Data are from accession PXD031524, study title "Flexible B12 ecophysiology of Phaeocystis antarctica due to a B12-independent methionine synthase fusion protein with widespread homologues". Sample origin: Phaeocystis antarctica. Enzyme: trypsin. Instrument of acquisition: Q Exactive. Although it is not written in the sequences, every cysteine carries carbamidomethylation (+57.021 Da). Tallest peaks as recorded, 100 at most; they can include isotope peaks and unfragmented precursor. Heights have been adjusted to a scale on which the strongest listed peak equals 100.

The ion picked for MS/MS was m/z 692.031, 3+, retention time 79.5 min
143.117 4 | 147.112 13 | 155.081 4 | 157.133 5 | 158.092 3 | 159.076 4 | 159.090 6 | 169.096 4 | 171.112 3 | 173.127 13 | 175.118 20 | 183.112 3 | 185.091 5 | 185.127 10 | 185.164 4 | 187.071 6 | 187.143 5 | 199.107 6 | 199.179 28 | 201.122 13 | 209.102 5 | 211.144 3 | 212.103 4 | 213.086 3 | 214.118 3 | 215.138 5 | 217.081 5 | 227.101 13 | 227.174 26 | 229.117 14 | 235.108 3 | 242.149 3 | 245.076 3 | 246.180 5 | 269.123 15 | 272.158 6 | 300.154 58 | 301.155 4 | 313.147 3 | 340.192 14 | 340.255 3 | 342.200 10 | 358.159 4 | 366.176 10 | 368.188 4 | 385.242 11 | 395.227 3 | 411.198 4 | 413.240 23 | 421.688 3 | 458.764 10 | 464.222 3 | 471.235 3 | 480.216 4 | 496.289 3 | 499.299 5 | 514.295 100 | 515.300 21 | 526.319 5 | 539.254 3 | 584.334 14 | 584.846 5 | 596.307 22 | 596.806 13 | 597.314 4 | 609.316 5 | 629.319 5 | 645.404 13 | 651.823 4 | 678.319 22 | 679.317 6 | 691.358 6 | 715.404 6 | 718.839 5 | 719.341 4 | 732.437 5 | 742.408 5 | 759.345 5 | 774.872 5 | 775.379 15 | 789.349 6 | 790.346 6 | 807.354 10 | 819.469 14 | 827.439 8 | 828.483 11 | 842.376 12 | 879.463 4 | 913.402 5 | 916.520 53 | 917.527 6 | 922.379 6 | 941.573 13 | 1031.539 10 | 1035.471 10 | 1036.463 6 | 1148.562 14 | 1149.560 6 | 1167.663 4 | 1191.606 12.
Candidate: ADILLLDEPTNHLDPGNVK
Certainty: 99%
Modified residues: none
Calculated monoisotopic mass: 2073.0742 Da
Intensity explained: 42%
Bond coverage: 11 of 18
Organism: Phaeocystis antarctica
Neutral mass: 2073.071 Da
Annotated peaks:
ion	m/z
y1	147.112
a2	159.076
b2	187.071
y2	246.180
PGN internal	269.123
a3	272.158
b3	300.154
b3 isotope	301.155
PTN internal	313.147
ILL internal	340.255
DIL internal	342.200
LDE internal	358.159
HLD internal	366.176
PGNV internal	368.188
a4	385.242
b4-H2O	395.227
b4	413.240
NHLD internal	480.216
y5	514.295
y5 isotope	515.300
b5	526.319
y11(2+)	596.307
y11(2+) isotope	596.806
y6	629.319
y12-H2O(2+)	651.823
PTNHLD internal	678.319
PTNHLD internal isotope	679.317
y7	742.408
y14(2+)	774.872
y8	879.463
y11	1191.606